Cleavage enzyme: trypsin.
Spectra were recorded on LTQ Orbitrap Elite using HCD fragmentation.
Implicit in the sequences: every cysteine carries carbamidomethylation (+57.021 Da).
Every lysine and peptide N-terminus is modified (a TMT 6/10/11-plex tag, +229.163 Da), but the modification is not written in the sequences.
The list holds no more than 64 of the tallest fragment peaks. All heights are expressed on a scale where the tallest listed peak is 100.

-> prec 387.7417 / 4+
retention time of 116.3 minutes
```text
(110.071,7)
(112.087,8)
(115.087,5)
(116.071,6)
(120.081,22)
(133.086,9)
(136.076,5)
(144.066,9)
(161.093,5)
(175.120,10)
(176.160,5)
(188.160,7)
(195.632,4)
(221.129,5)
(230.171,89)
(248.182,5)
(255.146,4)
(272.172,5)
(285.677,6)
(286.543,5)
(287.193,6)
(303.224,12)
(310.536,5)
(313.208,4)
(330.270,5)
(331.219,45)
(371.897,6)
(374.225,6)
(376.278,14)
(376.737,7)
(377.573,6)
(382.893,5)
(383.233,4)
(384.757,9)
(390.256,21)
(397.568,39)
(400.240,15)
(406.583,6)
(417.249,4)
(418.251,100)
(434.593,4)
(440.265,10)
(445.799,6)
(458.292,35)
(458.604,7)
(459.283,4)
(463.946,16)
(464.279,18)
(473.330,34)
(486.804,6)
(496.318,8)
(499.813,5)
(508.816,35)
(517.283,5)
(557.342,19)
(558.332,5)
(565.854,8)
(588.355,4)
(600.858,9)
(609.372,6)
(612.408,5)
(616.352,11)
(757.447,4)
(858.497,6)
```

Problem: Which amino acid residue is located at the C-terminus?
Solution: Lysine (K)

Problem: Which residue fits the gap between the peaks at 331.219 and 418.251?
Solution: The distance between the peaks is 87.032, which fits the residue mass of serine (S), 87.032.

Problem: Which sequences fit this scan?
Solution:
1. TSPTFRRPK - 0.98

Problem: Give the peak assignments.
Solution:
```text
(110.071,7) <?>
(112.087,8) <immonium R-NH3>
(115.087,5) <?>
(116.071,6) <?>
(120.081,22) <immonium F>
(133.086,9) <?>
(136.076,5) <?>
(144.066,9) <?>
(161.093,5) <?>
(175.120,10) <?>
(176.160,5) <?>
(188.160,7) <?>
(195.632,4) <?>
(221.129,5) <?>
(230.171,89) <whole tag>
(248.182,5) <?>
(255.146,4) <?>
(272.172,5) <?>
(285.677,6) <?>
(286.543,5) <?>
(287.193,6) <?>
(303.224,12) <a1>
(310.536,5) <?>
(313.208,4) <RR internal>
(330.270,5) <?>
(331.219,45) <b1>
(371.897,6) <?>
(374.225,6) <?>
(376.278,14) <y1>
(376.737,7) <?>
(377.573,6) <y7+++>
(382.893,5) <?>
(383.233,4) <?>
(384.757,9) <y4-NH3++>
(390.256,21) <a2>
(397.568,39) <?>
(400.240,15) <b2-H2O>
(406.583,6) <y8+++>
(417.249,4) <?>
(418.251,100) <b2>
(434.593,4) <?>
(440.265,10) <?>
(445.799,6) <?>
(458.292,35) <y5-NH3++>
(458.604,7) <?>
(459.283,4) <?>
(463.946,16) <?>
(464.279,18) <?>
(473.330,34) <y2>
(486.804,6) <?>
(496.318,8) <?>
(499.813,5) <?>
(508.816,35) <y6-NH3++>
(517.283,5) <?>
(557.342,19) <y7-NH3++>
(558.332,5) <?>
(565.854,8) <y7++>
(588.355,4) <a4>
(600.858,9) <y8-NH3++>
(609.372,6) <y8++>
(612.408,5) <y3-NH3>
(616.352,11) <b4>
(757.447,4) <?>
(858.497,6) <?>
```

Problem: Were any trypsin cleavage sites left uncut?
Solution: Count: 1. Location: after R6.

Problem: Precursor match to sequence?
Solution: The calculated m/z is 387.7410, so the error is +1.8 ppm.

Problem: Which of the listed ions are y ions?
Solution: y1, y2, y7 and y8.

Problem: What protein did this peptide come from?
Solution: Large ribosomal subunit protein uL23 (Rpl23a, P62751), residues 42 to 50.